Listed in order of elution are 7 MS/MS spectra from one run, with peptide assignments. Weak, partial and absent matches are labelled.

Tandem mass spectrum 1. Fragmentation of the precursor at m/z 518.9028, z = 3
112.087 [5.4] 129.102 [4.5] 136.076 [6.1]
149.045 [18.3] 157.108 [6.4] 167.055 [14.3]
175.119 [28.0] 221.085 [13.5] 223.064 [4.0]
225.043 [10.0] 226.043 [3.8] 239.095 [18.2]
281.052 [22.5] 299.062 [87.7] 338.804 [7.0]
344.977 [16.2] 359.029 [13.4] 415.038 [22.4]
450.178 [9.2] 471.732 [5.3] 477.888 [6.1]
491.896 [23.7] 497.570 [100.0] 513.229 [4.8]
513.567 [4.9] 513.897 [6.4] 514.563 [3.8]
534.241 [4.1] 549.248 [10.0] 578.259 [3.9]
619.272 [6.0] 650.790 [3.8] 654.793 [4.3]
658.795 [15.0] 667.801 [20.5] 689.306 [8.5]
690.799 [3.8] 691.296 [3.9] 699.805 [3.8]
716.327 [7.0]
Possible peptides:
* RPM(+15.99)SSRGW(+31.99)VC(+57.02)DR: 35%
* none of these: 65%
Fragment ions: 497.57: precursor-CH4SO+++, 175.12: y1+, 667.80: y11-CH4SO++, 549.25: y4+, 450.18: y3+, 157.11: y1-H2O+, 513.90: precursor-NH3+++ 2nd isotope, 112.09: immonium R-NH3, 513.57: precursor-NH3+++ isotope, 513.23: precursor-NH3+++, 534.24: y8++, 691.30: y11-NH3++, 690.80: b11++, 699.81: y11++

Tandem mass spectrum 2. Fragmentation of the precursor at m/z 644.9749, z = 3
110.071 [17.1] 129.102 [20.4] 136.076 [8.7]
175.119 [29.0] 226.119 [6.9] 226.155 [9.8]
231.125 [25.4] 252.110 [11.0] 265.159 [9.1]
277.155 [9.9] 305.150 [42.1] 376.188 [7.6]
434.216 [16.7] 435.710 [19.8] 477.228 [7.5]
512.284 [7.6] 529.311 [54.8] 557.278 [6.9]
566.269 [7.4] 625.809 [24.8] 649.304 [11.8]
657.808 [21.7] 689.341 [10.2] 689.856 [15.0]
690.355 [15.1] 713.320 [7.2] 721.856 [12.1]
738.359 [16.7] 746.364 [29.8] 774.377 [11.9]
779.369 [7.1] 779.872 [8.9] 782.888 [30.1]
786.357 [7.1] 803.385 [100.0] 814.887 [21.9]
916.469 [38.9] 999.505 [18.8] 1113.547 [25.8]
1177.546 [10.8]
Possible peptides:
* (+27.99)-YIADKHNM(+15.99)LGGC(+57.02)PKER: 85%
* none of these: 15%
Formula: C81H129N25O26S2; Monoisotopic mass: 1931.8982 Da; Cleavages seen: 12 of 15; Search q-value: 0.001
Fragment ions: 803.39: y7+, 529.31: y4+, 305.15: b2+, 916.47: y8+, 782.89: y14-CH4SO++, 746.36: y6+, 175.12: y1+, 1113.55: y10-CH4SO+, 625.81: y11-CH4SO++, 814.89: y14++, 657.81: y11++, 435.71: b7++, 999.51: y9-CH4SO+, 110.07: immonium H, 738.36: b6-H2O+, 690.36: y12-CH4SO++ isotope, 689.86: y12-CH4SO++, 721.86: y12++, 252.11: HN internal, 1177.55: y10+, 689.34: y5+, 277.16: a2+, 226.16: PK internal, 265.16: y4++, 779.87: y13++ isotope, 136.08: immonium Y, 512.28: y4-NH3+, 376.19: b3+, 786.36: y7-NH3+, 779.37: y13++

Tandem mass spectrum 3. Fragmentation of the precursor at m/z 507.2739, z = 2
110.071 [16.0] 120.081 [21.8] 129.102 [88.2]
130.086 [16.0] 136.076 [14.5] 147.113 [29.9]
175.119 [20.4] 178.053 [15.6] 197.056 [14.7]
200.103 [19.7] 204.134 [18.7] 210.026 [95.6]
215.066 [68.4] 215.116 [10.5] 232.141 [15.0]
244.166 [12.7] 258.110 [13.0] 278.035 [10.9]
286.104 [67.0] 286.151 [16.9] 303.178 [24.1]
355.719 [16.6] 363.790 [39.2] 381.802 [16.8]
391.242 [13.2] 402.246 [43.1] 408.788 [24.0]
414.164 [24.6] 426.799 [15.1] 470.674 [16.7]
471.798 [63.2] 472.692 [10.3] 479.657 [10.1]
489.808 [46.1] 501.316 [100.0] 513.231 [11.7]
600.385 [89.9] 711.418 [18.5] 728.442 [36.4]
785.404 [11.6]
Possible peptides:
* (+27.99)-DAAQVVVAGR: 85%
* none of these: 15%
Formula: C42H72N14O15; Monoisotopic mass: 1012.5302 Da; Cleavages seen: 8 of 9; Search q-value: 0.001
Fragment ions: 501.32: y5+, 600.39: y6+, 215.07: b2+, 286.10: b3+, 402.25: y4+, 728.44: y7+, 414.16: b4+, 303.18: y3+, 175.12: y1+, 200.10: AQ internal, 711.42: y7-NH3+, 286.15: y3-NH3+, 232.14: y2+, 197.06: b2-H2O+, 258.11: a3+, 513.23: b5+, 215.12: y2-NH3+

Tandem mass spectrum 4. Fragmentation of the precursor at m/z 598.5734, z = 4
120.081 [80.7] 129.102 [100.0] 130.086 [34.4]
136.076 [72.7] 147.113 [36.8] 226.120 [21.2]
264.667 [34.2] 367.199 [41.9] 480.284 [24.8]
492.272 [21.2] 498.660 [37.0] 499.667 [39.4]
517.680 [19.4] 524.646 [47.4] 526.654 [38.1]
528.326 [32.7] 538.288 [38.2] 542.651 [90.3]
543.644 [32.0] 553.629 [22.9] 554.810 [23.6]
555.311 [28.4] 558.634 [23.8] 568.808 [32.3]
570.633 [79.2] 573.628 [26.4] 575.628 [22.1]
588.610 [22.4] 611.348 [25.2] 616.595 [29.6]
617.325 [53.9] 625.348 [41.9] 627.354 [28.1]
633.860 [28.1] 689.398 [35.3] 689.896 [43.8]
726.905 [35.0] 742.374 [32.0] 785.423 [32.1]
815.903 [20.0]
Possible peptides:
* TW(+15.99)RPRYFLLKNDGTFIGYK: 35%
* none of these: 65%
Fragment ions: 129.10: y1-H2O+, 120.08: immonium F, 136.08: immonium Y, 689.90: b10++ isotope, 367.20: y3+, 625.35: b9++, 147.11: y1+, 689.40: b10++, 130.09: y1-NH3+, 568.81: b8++, 785.42: y7+, 627.35: y5+, 480.28: y4+

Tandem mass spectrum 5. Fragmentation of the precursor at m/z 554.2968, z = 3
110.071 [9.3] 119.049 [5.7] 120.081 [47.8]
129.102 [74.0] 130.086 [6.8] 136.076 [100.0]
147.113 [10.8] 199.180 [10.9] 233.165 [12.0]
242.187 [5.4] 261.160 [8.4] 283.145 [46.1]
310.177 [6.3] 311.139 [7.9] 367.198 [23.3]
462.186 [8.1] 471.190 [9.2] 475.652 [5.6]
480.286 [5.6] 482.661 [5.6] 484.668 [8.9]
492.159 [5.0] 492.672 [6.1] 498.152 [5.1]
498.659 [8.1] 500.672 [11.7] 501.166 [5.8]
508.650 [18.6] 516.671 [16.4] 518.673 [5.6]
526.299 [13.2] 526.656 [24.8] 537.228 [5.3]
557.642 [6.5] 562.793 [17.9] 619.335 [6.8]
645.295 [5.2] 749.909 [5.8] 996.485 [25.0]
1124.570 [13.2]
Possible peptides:
* YFLLKND(-18.01)GTFIGYK: 70%
* YFLLKNDGT(-18.01)FIGYK: 15%
* none of these: 15%
These differ only in where the modification sits.
Fragment ions under the best match: 136.08: immonium Y, 129.10: y1-H2O+, 120.08: immonium F, 283.15: a2+, 996.49: y9+, 367.20: y3+, 562.79: y10++, 1124.57: y10+, 233.17: FL-CO internal, 147.11: y1+, 261.16: FL internal, 311.14: b2+, 130.09: y1-NH3+, 619.34: y11++, 310.18: y2+, 480.29: y4+, 242.19: LK internal

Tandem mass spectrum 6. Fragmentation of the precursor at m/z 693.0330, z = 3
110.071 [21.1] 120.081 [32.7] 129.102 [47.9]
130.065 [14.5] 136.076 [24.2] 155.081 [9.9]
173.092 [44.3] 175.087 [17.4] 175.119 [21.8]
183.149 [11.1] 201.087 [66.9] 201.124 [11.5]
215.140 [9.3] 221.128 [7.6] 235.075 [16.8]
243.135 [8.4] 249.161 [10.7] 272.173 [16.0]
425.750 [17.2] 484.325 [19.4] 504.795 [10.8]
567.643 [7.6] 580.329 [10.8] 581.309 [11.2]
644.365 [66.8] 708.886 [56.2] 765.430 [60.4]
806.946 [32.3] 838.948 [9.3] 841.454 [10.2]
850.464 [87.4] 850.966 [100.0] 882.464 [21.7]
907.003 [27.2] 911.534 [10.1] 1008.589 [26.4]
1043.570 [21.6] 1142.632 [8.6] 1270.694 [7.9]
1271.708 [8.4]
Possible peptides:
* AEISM(+15.99)LEGAVLD(-18.01)IRYGVSR: 85%
* none of these: 15%
Formula: C90H149N25O29S; Monoisotopic mass: 2076.0674 Da; Cleavages seen: 10 of 18; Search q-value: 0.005
Fragment ions: 850.97: y16-CH4SO++ isotope, 850.46: y16-CH4SO++, 201.09: b2+, 644.37: y12++, 765.43: y14++, 708.89: y13++, 173.09: a2+, 806.95: y15-CH4SO++, 136.08: immonium Y, 175.12: y1+, 882.46: y16++, 1043.57: y9-NH3+, 425.75: y7++, 235.08: SM(+15.99) internal, 201.12: IS internal, 581.31: y5+, 580.33: y10++, 215.14: EI-CO internal, 838.95: y15++, 1142.63: y10-NH3+, 1271.71: y12-NH3+ isotope, 243.14: EI internal, 1270.69: y12-NH3+

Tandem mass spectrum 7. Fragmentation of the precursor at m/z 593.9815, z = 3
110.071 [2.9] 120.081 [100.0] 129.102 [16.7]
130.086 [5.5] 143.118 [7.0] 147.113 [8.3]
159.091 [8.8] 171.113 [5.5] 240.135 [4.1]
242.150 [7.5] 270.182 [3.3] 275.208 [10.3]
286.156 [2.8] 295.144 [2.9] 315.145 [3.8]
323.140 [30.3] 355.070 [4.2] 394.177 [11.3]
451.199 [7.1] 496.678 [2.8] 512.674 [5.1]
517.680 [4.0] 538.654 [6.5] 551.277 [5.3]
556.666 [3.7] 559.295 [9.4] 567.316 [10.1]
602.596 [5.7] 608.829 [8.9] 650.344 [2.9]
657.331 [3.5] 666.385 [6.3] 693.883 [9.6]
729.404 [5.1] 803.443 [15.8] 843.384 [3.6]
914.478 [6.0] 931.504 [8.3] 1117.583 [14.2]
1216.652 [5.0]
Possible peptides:
* (+27.99)-FFAGIVWQHVYEKK: 80%
* none of these: 20%
Fragment ions: 120.08: immonium F, 323.14: b2+, 129.10: y1-H2O+, 803.44: y6+, 1117.58: y8+, 394.18: b3+, 275.21: y2+, 567.32: y4+, 693.88: y11++, 559.30: y8++, 608.83: y9++, 159.09: immonium W, 147.11: y1+, 931.50: y7+, 242.15: AGI internal, 451.20: b4+, 143.12: GI-CO internal, 666.39: y5+, 914.48: y7-NH3+, 130.09: y1-NH3+, 171.11: GI internal, 551.28: VWQH internal, 729.40: y12++, 1216.65: y9+, 315.15: WQ internal, 270.18: GIV internal, 110.07: immonium H, 295.14: a2+, 286.16: VW internal

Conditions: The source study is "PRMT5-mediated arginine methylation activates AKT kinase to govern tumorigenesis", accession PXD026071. The material is from Homo sapiens. Recorded for this sample: strain: HEK293T; material: cells; genotype: HA-AKT1 overexpression; time: 48 h post transfection; extract: HA immunoprecipitation, AKT1 gel band. For digestion, trypsin was used. The instrument in this experiment was Orbitrap Fusion Lumos; ions were fragmented by HCD.